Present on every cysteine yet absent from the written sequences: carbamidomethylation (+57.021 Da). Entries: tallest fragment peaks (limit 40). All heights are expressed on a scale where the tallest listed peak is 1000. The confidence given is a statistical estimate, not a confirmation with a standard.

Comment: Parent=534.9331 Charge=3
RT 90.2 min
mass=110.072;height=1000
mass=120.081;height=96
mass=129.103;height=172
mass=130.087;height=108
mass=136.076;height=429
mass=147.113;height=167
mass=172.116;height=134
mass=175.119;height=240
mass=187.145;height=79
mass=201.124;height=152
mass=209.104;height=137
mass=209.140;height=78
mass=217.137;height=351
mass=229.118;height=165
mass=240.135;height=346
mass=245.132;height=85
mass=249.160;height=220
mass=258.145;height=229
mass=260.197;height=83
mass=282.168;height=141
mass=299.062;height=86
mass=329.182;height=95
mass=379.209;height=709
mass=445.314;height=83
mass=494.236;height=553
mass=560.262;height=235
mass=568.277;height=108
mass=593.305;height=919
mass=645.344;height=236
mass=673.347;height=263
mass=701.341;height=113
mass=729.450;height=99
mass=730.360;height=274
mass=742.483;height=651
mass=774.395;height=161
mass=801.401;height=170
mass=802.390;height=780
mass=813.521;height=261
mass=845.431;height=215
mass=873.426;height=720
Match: RMQGSLEAHVN(+0.98)GFR [0.99]
Modifications: deamidation on N11 | Molecular formula: C67H107N23O21S | Mass error: +2.6 ppm | Explained intensity: 65% | Bonds covered: 8 of 13 | From protein: FACT complex subunit SPT16 (SUPT16H, Q9Y5B9) | Protein positions: 675-688 | Order not fixed by the main ion series: R1-S5, G12-F13
Assignments:
mass=110.072;height=1000 imm. H
mass=120.081;height=96 imm. F
mass=129.103;height=172 ?
mass=130.087;height=108 ?
mass=136.076;height=429 ?
mass=147.113;height=167 ?
mass=172.116;height=134 ?
mass=175.119;height=240 y1
mass=187.145;height=79 ?
mass=201.124;height=152 int. SL
mass=209.104;height=137 int. AH
mass=209.140;height=78 ?
mass=217.137;height=351 ?
mass=229.118;height=165 ?
mass=240.135;height=346 int. GSL-H2O
mass=245.132;height=85 ?
mass=249.160;height=220 ?
mass=258.145;height=229 int. GSL
mass=260.197;height=83 ?
mass=282.168;height=141 ?
mass=299.062;height=86 ?
mass=329.182;height=95 ?
mass=379.209;height=709 y3
mass=445.314;height=83 ?
mass=494.236;height=553 y4
mass=560.262;height=235 b5
mass=568.277;height=108 ?
mass=593.305;height=919 y5
mass=645.344;height=236 ?
mass=673.347;height=263 b6
mass=701.341;height=113 ?
mass=729.450;height=99 ?
mass=730.360;height=274 y6
mass=742.483;height=651 ?
mass=774.395;height=161 a7
mass=801.401;height=170 y7
mass=802.390;height=780 b7
mass=813.521;height=261 ?
mass=845.431;height=215 a8
mass=873.426;height=720 b8

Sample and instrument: Sample organism: Homo sapiens. Conditions of this sample: strain: HEK293T; material: cells; method: Q Exactive, data-dependent MS/MS. enzyme=trypsin. Fragmentation mode: HCD.